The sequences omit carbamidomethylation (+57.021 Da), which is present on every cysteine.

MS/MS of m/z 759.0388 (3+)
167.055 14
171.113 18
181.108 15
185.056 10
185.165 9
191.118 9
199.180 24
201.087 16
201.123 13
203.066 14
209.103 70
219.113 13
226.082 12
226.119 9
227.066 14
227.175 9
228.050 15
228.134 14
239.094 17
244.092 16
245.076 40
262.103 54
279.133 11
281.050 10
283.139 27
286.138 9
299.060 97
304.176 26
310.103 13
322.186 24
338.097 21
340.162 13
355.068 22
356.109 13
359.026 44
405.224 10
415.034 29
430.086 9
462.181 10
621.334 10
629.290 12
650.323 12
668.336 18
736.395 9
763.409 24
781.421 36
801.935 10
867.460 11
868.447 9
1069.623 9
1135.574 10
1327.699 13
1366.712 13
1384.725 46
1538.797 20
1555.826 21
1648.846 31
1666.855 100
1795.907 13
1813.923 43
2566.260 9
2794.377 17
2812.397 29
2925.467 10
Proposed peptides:
  HALTSGTIKAM(ox)LSGPGQFAENE	0.90
Modified residues: oxidation on M11; Elemental formula: C97H155N27O34S; Mass error: -0.2 ppm; Intensity explained: 54%; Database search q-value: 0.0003; Source protein: Elongin-C (ELOC, Q15369); Protein positions: 35-56; Stretches of unproven order: H1-A2, T4-T7, K9-S13, P15-G16, A19-E20, N21-E22
Annotation: 181.108: a2; 191.118: int. FA-CO; 201.087: int. AE; 201.123: int. LS; 209.103: b2; 219.113: int. FA; 244.092: y2-H2O; 245.076: y2-NH3; 262.103: y2; 283.139: int. PGQ; 304.176: b3-H2O; 322.186: b3; 340.162: int. GPGQ; 405.224: b4-H2O; 462.181: y4; 650.323: b7-H2O; 668.336: b7; 763.409: b8-H2O; 781.421: b8; 1327.699: b13; 1366.712: b14-H2O; 1384.725: b14; 1538.797: b16; 1648.846: b17-H2O; 1666.855: b17; 1795.907: b18-H2O; 1813.923: b18

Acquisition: In terms of species, the sample is from Homo sapiens. Conditions of this sample: strain: HEK 293T cells (expression host); material: purified recombinant Sgk3 protein; extract: GluC digest. Protease: Glu-C. The instrument used was Q Exactive. Peaks come from MaxQuant's processed lists, in which most multiply charged fragments are given as 1+.